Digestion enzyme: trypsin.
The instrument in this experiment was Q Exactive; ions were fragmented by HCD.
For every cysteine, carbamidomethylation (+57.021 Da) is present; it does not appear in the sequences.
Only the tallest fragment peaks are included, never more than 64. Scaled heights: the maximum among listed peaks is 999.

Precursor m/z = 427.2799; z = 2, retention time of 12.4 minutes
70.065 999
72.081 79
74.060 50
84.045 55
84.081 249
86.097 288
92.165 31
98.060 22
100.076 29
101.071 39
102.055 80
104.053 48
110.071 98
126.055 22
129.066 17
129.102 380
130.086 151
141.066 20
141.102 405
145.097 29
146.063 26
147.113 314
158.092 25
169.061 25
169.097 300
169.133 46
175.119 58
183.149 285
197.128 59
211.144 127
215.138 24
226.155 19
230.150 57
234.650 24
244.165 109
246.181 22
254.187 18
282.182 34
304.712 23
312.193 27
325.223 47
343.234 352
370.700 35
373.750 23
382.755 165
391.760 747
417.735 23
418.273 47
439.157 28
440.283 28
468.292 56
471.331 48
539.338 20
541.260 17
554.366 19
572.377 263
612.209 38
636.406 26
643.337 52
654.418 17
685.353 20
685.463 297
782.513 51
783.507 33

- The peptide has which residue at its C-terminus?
  Lysine, i.e. K.

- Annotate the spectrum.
  147.113	y1
246.181	y2
343.234	y3
471.331	y4
572.377	y5
685.463	y6
782.513	y7
391.760	y7++
169.097	b2
282.182	b3
129.102	y1-H2O
130.086	y1-NH3
325.223	y3-H2O
554.366	y5-H2O
382.755	y7-H2O++
141.102	a2
254.187	a3
418.273	parent-H2O++
169.133	internal-PV-CO
183.149	internal-PL-CO
197.128	internal-PV
211.144	internal-PL
215.138	internal-LT
226.155	internal-KP
230.150	internal-TK
312.193	internal-PLT
636.406	internal-PLTKPV
70.065	imm(P)
72.081	imm(V)
74.060	imm(T)
84.081	imm(K-NH3)
86.097	imm(L/I)

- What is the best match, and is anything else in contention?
  1. APLTKPVK, 0.99

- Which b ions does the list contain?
  b2 and b3.